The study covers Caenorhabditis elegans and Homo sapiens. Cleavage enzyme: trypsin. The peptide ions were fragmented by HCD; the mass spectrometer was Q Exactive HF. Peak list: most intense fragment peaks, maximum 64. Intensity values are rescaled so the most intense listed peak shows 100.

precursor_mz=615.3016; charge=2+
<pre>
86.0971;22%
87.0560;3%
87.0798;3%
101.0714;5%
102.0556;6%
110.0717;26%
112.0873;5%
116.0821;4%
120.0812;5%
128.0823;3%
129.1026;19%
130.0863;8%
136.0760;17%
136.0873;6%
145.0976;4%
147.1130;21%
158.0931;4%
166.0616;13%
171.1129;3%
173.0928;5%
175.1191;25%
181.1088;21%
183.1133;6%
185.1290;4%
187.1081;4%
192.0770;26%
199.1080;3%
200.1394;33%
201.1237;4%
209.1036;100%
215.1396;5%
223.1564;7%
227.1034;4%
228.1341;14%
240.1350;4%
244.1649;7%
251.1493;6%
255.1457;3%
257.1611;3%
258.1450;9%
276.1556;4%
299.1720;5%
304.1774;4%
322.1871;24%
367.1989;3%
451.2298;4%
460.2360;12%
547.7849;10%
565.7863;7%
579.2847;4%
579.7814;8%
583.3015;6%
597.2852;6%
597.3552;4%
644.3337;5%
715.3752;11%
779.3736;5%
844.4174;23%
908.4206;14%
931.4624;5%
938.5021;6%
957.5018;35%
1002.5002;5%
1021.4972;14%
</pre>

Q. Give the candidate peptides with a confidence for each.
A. AHLEAESM(ox)AVR (99%)

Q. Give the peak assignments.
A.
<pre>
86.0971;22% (imm. L/I)
87.0560;3% (?)
87.0798;3% (?)
101.0714;5% (?)
102.0556;6% (imm. E)
110.0717;26% (imm. H)
112.0873;5% (imm. R-NH3)
116.0821;4% (?)
120.0812;5% (?)
128.0823;3% (?)
129.1026;19% (?)
130.0863;8% (?)
136.0760;17% (?)
136.0873;6% (?)
145.0976;4% (?)
147.1130;21% (?)
158.0931;4% (y1-NH3)
166.0616;13% (?)
171.1129;3% (AV internal)
173.0928;5% (?)
175.1191;25% (y1)
181.1088;21% (a2)
183.1133;6% (?)
185.1290;4% (?)
187.1081;4% (?)
192.0770;26% (?)
199.1080;3% (?)
200.1394;33% (?)
201.1237;4% (?)
209.1036;100% (b2)
215.1396;5% (?)
223.1564;7% (HL-CO internal)
227.1034;4% (?)
228.1341;14% (?)
240.1350;4% (?)
244.1649;7% (?)
251.1493;6% (HL internal)
255.1457;3% (?)
257.1611;3% (y2-NH3)
258.1450;9% (?)
276.1556;4% (?)
299.1720;5% (?)
304.1774;4% (b3-H2O)
322.1871;24% (b3)
367.1989;3% (?)
451.2298;4% (b4)
460.2360;12% (?)
547.7849;10% (y10-CH4SO 2+)
565.7863;7% (?)
579.2847;4% (?)
579.7814;8% (y10 2+)
583.3015;6% (parent-CH4SO 2+)
597.2852;6% (?)
597.3552;4% (?)
644.3337;5% (y6-CH4SO)
715.3752;11% (y7-CH4SO)
779.3736;5% (y7)
844.4174;23% (y8-CH4SO)
908.4206;14% (y8)
931.4624;5% (?)
938.5021;6% (?)
957.5018;35% (y9-CH4SO)
1002.5002;5% (?)
1021.4972;14% (y9)
</pre>

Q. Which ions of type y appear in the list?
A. y1, y7, y8, y9 and y10.

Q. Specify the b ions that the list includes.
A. b2, b3 and b4.